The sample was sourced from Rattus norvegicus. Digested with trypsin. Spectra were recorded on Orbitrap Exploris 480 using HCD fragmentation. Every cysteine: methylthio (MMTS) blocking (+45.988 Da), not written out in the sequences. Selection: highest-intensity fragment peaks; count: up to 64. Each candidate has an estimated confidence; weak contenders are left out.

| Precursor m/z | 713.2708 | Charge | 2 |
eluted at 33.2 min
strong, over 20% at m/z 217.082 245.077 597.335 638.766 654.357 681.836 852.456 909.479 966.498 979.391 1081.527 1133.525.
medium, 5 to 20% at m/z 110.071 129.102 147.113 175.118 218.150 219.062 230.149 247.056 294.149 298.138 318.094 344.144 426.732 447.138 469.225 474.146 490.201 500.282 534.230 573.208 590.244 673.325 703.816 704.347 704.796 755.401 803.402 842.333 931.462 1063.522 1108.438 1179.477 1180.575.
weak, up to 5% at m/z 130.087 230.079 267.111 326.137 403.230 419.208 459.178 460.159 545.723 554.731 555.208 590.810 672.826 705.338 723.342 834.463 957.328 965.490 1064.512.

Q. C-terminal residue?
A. It is arginine (R).

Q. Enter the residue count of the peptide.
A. The peptide has 11 residues.

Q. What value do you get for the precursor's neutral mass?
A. 1424.527 Da [(m/z − 1.00728) × 2].

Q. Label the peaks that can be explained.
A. 175.118 -> y1, 469.225 -> y3, 842.333 -> y6, 979.391 -> y7, 490.201 -> y7 2+, 1108.438 -> y8, 554.731 -> y8 2+, 1179.477 -> y9, 590.244 -> y9 2+, 638.766 -> y10 2+, 247.056 -> b2, 318.094 -> b3, 447.138 -> b4, 545.723 -> y8-H2O 2+, 219.062 -> a2, 110.071 -> immonium H

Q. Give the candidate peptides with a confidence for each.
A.
#1 CPAEHEEDMYR	99%
Likely also present: DEVDGGPTGPPGGAAK (2+, m/z 712.84): 147.113 -> y1, 218.150 -> y2, 245.077 -> b2, 344.144 -> b3, 403.230 -> y5, 500.282 -> y6, 597.335 -> y7, 654.357 -> y8, 755.401 -> y9, 852.456 -> y10, 909.479 -> y11, 966.498 -> y12, 1081.527 -> y13